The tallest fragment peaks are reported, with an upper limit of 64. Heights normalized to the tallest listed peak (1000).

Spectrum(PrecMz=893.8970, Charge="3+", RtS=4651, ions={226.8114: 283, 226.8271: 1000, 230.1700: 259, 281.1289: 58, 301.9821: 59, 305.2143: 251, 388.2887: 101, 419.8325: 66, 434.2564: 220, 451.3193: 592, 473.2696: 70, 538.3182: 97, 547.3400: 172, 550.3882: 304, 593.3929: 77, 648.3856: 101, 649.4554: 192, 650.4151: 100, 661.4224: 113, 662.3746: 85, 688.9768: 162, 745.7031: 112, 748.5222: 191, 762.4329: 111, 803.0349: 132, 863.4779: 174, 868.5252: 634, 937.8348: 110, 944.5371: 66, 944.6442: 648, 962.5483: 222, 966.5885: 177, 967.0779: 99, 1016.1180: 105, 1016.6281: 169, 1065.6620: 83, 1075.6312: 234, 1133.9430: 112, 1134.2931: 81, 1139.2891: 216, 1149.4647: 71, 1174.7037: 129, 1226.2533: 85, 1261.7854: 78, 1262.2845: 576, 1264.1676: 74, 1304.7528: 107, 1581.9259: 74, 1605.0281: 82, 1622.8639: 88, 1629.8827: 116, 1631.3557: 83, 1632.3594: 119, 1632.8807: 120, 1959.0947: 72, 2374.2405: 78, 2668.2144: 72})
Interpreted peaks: [(305.21, "intact tag"), (434.26, "b1"), (451.32, "y1"), (547.34, "b2"), (550.39, "y2"), (648.39, "b3"), (649.46, "y3"), (661.42, "internal-VEK(tmtpro)"), (688.98, "y7(2+)"), (748.52, "y4"), (762.43, "b4"), (803.03, "y9(2+)"), (863.48, "b5"), (868.53, "b10(2+)"), (944.54, "b6-H2O"), (944.64, "y6"), (962.55, "b6"), (966.59, "b12(2+)"), (1016.12, "b13(2+)"), (1016.63, "b13(2+) 13C"), (1065.66, "b14(2+)"), (1075.63, "b7"), (1174.70, "b8")]
Putative IDs: {"(tmtpro)-EITNTVIVEK(tmtpro)PVVVVK(tmtpro)": "99%"}
Molecular formula: C105[13C]21H218N22[15N]6O33
Precursor mass error: -2.8 ppm
Matched intensity: 52%
Backbone bonds with an ion: 14 of 15
Source protein: Lipoprotein (Bd0415, Q6MQP5)

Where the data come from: The analysed material came from Bdellovibrio bacteriovorus HD100. Conditions of this sample: strain: HD100 and K-12 MG1655; material: cell pellet; genotype: wild type; medium: Ca/HEPES buffer. Digestion of the proteins employed trypsin. The spectra were recorded on Orbitrap Fusion Lumos.